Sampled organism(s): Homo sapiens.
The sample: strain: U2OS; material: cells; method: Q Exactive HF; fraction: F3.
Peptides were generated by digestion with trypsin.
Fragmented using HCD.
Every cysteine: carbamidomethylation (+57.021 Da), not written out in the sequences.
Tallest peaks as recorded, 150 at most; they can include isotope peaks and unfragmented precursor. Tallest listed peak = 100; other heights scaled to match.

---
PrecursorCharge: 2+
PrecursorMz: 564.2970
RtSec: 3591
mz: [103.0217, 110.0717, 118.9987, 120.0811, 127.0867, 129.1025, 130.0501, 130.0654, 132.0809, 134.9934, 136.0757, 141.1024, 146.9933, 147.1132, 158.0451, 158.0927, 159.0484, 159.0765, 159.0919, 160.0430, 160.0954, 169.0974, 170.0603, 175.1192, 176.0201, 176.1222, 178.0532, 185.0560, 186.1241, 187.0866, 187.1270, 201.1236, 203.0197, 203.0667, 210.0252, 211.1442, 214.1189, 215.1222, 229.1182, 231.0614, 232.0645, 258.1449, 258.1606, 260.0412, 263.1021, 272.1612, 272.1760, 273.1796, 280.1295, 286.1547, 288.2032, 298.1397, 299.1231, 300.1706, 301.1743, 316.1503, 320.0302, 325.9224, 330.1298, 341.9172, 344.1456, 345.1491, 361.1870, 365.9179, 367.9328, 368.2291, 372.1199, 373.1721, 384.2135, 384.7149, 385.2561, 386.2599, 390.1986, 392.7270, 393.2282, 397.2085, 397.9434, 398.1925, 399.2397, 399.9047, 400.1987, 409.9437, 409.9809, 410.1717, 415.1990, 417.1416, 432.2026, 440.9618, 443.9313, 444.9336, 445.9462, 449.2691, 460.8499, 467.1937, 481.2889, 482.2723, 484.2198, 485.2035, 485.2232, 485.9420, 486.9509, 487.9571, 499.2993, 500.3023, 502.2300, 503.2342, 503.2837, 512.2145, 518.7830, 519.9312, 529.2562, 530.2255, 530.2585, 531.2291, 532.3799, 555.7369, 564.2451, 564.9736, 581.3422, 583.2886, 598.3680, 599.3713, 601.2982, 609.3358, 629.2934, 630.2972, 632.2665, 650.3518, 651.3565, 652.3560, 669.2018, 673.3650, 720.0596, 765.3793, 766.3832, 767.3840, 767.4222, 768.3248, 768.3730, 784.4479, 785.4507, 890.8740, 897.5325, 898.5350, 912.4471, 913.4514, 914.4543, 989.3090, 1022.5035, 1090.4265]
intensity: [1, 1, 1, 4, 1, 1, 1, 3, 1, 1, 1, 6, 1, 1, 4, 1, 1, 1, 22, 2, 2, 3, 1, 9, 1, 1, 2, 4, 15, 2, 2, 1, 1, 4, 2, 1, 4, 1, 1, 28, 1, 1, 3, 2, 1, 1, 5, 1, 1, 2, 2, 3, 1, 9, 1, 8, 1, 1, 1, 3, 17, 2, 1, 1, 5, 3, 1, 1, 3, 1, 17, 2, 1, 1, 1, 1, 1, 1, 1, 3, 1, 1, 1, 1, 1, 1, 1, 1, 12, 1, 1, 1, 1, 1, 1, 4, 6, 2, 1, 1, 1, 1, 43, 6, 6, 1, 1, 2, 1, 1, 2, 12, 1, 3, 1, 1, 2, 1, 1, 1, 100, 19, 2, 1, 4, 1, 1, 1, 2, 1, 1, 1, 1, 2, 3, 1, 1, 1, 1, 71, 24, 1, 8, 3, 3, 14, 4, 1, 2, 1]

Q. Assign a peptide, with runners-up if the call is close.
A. N[+0.9840]DLWVNPLR
Confidence: near certain

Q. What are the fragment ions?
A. 598.3680 is y5; 784.4479 is y6; 499.2993 is y4; 231.0614 is b2; 785.4507 is y6 isotope; 159.0919 is immonium W; 599.3713 is y5 isotope; 385.2561 is y3; 344.1456 is b3; 186.1241 is int(VN-CO); 530.2255 is b4; 300.1706 is int(LW); 175.1192 is y1; 316.1503 is a3; 897.5325 is y7; 500.3023 is y4 isotope; 502.2300 is a4; 272.1760 is int(LW-CO); 629.2934 is b5; 482.2723 is y4-NH3; 214.1189 is int(VN); 203.0667 is a2; 384.2135 is y6-NH3 2+; 368.2291 is y3-NH3; 898.5350 is y7 isotope; 258.1606 is int(WV-CO); 531.2291 is b4 isotope; 601.2982 is a5; 187.1270 is int(VN-CO) isotope; 160.0954 is immonium W isotope; 345.1491 is b3 isotope; 386.2599 is y3 isotope; 512.2145 is b4-H2O; 288.2032 is y2; 286.1547 is int(WV); 449.2691 is y7 2+; 392.7270 is y6 2+; 232.0645 is b2 isotope; 630.2972 is b5 isotope; 384.7149 is y6-NH3 2+ isotope; 415.1990 is int(DLW); 229.1182 is int(DL); 503.2342 is a4 isotope; 201.1236 is int(DL-CO); 581.3422 is y5-NH3; 215.1222 is int(VN) isotope; 400.1987 is int(WVN); 301.1743 is int(LW) isotope; 399.2397 is int(LWV); 273.1796 is int(LW-CO) isotope; 481.2889 is y4-H2O; 767.4222 is y6-NH3; 393.2282 is y6 2+ isotope; 176.1222 is y1 isotope; 158.0927 is y1-NH3; 211.1442 is int(PL)

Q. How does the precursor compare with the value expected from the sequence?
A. Computed m/z 564.2958, giving +2.1 ppm error.

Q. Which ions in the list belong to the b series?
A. b2, b3, b4 and b5.

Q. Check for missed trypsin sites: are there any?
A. No, none.